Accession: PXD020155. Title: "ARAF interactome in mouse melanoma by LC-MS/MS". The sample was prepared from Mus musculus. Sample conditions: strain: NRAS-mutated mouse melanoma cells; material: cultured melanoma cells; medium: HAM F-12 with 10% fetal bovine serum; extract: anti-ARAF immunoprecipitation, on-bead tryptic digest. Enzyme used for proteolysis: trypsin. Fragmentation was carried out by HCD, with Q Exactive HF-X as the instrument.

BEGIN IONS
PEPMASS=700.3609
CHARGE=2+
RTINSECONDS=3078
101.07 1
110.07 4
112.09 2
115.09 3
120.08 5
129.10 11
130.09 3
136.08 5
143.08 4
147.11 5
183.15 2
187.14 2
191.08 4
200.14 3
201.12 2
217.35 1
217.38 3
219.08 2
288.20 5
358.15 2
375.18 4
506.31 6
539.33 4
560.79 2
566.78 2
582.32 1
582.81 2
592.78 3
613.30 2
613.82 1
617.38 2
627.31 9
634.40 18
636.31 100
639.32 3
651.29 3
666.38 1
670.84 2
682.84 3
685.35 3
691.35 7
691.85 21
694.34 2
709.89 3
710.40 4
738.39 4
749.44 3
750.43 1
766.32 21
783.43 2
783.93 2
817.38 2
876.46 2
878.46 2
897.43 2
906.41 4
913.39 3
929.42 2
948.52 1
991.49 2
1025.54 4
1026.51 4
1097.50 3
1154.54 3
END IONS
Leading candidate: SMRFEDFLARK
Est. probability: 0.99
Mods: none; Formula: C62H98N18O17S; Calculated mass: 1398.7078 Da; Precursor mass error: -0.4 ppm; Intensity explained: 38%; Backbone bonds with an ion: 7 of 10; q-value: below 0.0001; Stretches of unproven order: S1-M2, F4-E5, L8-A9
Peaks accounted for: 766.32 b6, 691.85 parent-NH3(2+), 634.40 y5, 129.10 y1-H2O, 627.31 b10(2+), 691.35 parent-H2O(2+), 147.11 y1, 120.08 imm(F), 375.18 b3, 191.08 a2, 1025.54 y8, 651.29 b5, 130.09 y1-NH3, 1097.50 b9, 913.39 b7, 219.08 b2, 358.15 b3-NH3, 112.09 imm(R-NH3), 582.81 y9-NH3(2+), 582.32 y9-H2O(2+)